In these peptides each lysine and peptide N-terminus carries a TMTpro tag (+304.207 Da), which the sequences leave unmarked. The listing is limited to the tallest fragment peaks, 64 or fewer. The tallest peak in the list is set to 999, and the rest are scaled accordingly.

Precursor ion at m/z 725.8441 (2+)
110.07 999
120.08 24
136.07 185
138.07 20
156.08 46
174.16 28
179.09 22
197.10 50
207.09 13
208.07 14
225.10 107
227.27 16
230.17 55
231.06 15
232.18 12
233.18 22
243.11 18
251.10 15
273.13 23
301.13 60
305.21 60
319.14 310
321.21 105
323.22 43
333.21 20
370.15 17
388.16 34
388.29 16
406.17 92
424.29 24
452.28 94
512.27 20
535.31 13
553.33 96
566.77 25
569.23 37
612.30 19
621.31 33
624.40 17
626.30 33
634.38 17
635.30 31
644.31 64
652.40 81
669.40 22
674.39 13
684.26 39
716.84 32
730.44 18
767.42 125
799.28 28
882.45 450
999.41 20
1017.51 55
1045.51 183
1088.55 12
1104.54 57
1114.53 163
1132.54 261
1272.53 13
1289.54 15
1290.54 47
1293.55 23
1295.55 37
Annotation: 319.14: y2+ +HY | 406.17: y3+ +S | 569.23: y4+ +Y | 684.26: y5+ +D | 799.28: y6+ +D | 999.41: y8+ +TV | 452.28: b1+ +F | 553.33: b2+ +T | 652.40: b3+ +V | 767.42: b4+ +D | 882.45: b5+ +D | 1045.51: b6+ +Y | 1132.54: b7+ +S | 635.30: b8++ +H | 301.13: y2-H2O+ | 388.16: y3-H2O+ | 535.31: b2-H2O+ | 634.38: b3-H2O+ | 1114.53: b7-H2O+ | 626.30: b8-H2O++ | 424.29: a1+ | 624.40: a3+ | 1017.51: a6+ | 1104.54: a7+ | 716.84: precursor-H2O++ | 197.10: internal SH-CO | 207.09: internal SH-H2O | 225.10: internal SH | 231.06: internal DD | 251.10: internal YS | 110.07: H immonium | 120.08: F immonium | 136.07: Y immonium | 305.21: intact tag
Top hit: FTVDDYSHY, probability 99%
Mods: only the fixed ones | Formula: C61[13C]7H92N12[15N]2O21 | Share of listed intensity explained: 82% | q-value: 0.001 | From protein: Cytoplasmic dynein 2 heavy chain 1 (DYNC2H1, Q8NCM8) | Location: 2484-2492

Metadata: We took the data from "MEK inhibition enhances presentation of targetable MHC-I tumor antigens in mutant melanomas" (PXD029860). Sample species: Homo sapiens. Sample details: strain: SK-MEL-2; material: melanoma cells. Protein digestion was performed with trypsin. Setup: Orbitrap Exploris 480, HCD.